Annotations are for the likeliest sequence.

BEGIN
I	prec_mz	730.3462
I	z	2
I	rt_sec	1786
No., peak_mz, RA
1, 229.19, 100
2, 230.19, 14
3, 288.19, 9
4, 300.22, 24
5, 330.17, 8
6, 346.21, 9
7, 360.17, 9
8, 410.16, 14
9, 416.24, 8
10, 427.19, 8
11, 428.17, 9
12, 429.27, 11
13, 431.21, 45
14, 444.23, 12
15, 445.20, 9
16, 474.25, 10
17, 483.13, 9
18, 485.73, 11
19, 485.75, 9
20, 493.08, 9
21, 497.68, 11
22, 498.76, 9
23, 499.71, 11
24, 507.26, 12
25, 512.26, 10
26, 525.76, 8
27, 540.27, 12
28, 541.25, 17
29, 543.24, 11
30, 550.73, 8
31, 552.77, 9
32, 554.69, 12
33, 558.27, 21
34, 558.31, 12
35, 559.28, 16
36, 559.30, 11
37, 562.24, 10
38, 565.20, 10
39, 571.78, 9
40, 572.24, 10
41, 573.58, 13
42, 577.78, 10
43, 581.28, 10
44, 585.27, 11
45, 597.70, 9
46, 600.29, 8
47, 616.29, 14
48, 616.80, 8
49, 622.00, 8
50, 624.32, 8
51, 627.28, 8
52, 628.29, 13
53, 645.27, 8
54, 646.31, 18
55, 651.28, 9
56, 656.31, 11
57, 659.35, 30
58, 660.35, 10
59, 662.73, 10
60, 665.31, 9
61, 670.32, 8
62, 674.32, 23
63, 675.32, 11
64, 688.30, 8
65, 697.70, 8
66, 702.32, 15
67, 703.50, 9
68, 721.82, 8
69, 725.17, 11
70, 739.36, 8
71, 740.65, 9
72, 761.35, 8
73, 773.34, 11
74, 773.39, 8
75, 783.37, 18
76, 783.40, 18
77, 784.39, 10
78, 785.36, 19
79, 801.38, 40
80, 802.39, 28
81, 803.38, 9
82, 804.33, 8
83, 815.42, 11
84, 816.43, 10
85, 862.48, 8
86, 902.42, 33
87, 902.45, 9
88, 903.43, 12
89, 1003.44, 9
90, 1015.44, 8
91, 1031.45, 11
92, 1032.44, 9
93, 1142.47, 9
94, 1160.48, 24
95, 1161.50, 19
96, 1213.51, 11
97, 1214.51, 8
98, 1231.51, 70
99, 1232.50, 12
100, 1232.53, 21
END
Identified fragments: 229.19 y2, 1231.51 b13, 801.38 b9, 902.42 y9, 659.35 y6, 1160.48 b12, 300.22 y3, 558.27 b6 or y5, 1161.50 b12 isotope, 783.37 b9-H2O, 541.25 b6-NH3, 702.32 b8, 628.29 b7-NH3, 1232.50 b13 isotope, 540.27 b6-H2O or y5-H2O, 815.42 y8, 1213.51 b13-H2O, 1031.45 b11, 429.27 y4, 660.35 y6 isotope, 445.20 b5, 703.50 b8 isotope, 428.17 b5-NH3, 1032.44 b11 isotope, 1142.47 b12-H2O, 1015.44 y10, 330.17 b4, 645.27 b7, 427.19 b5-H2O, 627.28 b7-H2O
Best candidate: SNGADLSGVTEEAPL
How sure: secure
Mods: none | Elemental formula: C60H98N16O26 | Matched intensity: 43% | Bond coverage: 9 of 14 | Precursor neutral mass: 1458.678 Da | Order not shown by the fragments: S1-A4, T10-E11, P14-L15

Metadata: organism=Homo sapiens. The sample: material: neural retina; clinical group: healthy (no visual impairment). The proteins underwent chymotrypsin digestion. Spectra were acquired on timsTOF Pro 2. The fragment scans are low resolution (about ±0.5 m/z).